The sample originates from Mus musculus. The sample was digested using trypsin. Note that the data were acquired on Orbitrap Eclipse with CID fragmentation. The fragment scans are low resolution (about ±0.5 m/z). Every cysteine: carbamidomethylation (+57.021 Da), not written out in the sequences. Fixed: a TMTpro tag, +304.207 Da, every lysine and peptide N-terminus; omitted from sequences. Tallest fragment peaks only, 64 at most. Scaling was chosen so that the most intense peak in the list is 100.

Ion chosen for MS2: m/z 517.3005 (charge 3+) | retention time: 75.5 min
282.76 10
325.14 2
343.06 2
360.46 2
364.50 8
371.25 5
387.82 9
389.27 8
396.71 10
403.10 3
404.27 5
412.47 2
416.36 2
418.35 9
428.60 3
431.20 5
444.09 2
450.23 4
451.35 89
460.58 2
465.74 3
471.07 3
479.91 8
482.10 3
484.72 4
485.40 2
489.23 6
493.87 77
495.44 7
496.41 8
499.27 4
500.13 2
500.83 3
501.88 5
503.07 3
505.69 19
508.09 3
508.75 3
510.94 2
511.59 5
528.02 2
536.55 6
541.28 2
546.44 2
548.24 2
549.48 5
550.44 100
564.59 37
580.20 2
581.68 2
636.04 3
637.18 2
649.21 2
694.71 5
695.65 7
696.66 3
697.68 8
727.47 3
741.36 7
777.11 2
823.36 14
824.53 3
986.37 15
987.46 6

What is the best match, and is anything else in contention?
QFS[Formyl]QYIK [90%]

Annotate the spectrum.
451.35,y1
564.59,y2
282.76,y2^2
727.47,y3
823.36,b4
986.37,b5
493.87,b5^2
550.44,b6^2
824.53,b4 M+1
987.46,b5 M+1

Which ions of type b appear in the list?
b4, b5 and b6.

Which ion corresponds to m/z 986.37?
The peak at m/z 986.37 is the ion b5, which here means the first 5 residues (QFSQY), charge 1+.

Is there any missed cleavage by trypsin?
No, none.

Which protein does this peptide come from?
Large ribosomal subunit protein uL18 (Rpl5, P47962), residues 222 to 228.